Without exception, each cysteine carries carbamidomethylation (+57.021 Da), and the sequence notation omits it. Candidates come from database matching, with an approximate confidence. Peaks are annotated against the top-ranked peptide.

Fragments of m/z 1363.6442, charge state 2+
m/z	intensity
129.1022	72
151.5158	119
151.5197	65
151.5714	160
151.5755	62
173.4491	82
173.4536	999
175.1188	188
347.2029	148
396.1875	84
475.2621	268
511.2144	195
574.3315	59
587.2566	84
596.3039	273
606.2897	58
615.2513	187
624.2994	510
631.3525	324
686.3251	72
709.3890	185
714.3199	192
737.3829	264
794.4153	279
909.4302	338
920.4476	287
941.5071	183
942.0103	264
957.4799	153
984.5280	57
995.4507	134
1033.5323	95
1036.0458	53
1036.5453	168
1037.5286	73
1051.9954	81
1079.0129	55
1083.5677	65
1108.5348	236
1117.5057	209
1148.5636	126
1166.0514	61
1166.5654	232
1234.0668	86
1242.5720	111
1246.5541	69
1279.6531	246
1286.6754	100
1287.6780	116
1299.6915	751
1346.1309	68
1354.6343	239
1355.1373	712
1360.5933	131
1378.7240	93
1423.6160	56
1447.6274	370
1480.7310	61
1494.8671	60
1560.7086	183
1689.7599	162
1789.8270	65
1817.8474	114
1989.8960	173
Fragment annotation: {"y1": 175.1188, "y3": 347.2029, "b3": 396.1875, "y4": 475.2621, "b4": 511.2144, "y5": 574.3315, "a5": 596.3039, "b5-H2O": 606.2897, "b5": 624.2994, "y6": 631.3525, "a6": 709.3890, "b6": 737.3829, "b8": 909.4302, "y8": 957.4799, "y17++": 995.4507, "b9": 1037.5286, "y18++": 1051.9954, "y19++": 1108.5348, "y9": 1117.5057, "b10-H2O": 1148.5636, "y20++": 1166.0514, "b10": 1166.5654, "y21-NH3++": 1234.0668, "y21++": 1242.5720, "y10": 1246.5541, "b11": 1279.6531, "precursor-H2O++": 1354.6343, "precursor-NH3++": 1355.1373, "y11": 1360.5933, "y12": 1447.6274, "b13": 1480.7310, "y13": 1560.7086, "y14": 1689.7599, "y15": 1817.8474, "y17": 1989.8960}
Peptide call: IEH(ox)DLIGDKEISNECYYGVQTAR
Est. probability: 0.90
PTMs: oxidation on H3
Precursor mass error: +3.1 ppm
Share of listed intensity explained: 58%
Bonds covered: 18 of 22
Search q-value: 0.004
Protein: Aspartate ammonia-lyase (aspA2, A0AA86E0R0)
Protein positions: 5-27
Measured neutral mass: 2725.274 Da
Residues whose order the peaks leave open: I1-E2, G7-D8, T21-A22

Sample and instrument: Species listed for the study: Sulfurospirillum multivorans and Sulfurospirillum cavolei NBRC 109482. Protease used: trypsin. The mass spectrometer used was Orbitrap Fusion, with HCD as the fragmentation method.